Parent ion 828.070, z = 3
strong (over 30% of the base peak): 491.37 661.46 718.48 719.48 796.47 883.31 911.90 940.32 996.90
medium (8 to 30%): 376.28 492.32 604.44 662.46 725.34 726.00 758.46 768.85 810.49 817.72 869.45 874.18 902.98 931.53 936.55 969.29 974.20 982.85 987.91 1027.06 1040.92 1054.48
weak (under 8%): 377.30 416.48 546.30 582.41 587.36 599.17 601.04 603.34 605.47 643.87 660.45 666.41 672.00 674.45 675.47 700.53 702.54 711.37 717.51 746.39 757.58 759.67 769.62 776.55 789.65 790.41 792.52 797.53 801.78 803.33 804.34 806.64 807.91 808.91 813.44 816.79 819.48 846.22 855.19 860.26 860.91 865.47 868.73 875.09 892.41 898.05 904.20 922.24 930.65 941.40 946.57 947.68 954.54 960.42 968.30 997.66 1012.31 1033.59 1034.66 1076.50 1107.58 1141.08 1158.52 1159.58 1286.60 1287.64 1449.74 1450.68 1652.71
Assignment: AMEVDERPTEQYSDIGGLDK[TMT6plex]
Certainty: near certain, 99%
Mods: a TMT 6/10/11-plex tag on K20; Explained intensity: 56%; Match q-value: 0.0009; Order taken from the database: A1-D5, E6-E10, D14-I15
Peak annotations: 376.28 y1, 377.30 y1 13C, 491.37 y2, 492.32 y2 13C, 546.30 b5, 587.36 y3-NH3, 604.44 y3, 605.47 y3 13C, 643.87 b11++, 661.46 y4, 662.46 y4 13C, 700.53 y5-H2O, 718.48 y5, 719.48 y5 13C, 725.34 b12++, 768.85 b13++, 813.44 b7-H2O, 874.18 b15-H2O++, 883.31 b15++, 940.32 b17++, 946.57 y7, 947.68 y7 13C, 969.29 y15++, 987.91 b18-H2O++ or b18-NH3++, 996.90 b18++, 1033.59 y8, 1158.52 b10, 1286.60 b11, 1449.74 b12

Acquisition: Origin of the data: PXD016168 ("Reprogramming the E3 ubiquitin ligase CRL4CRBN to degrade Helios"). Organism: Homo sapiens. Digest: trypsin. The peptide ions were fragmented by CID; the mass spectrometer was Orbitrap Fusion Lumos. Fragment tolerance: 0.5 m/z.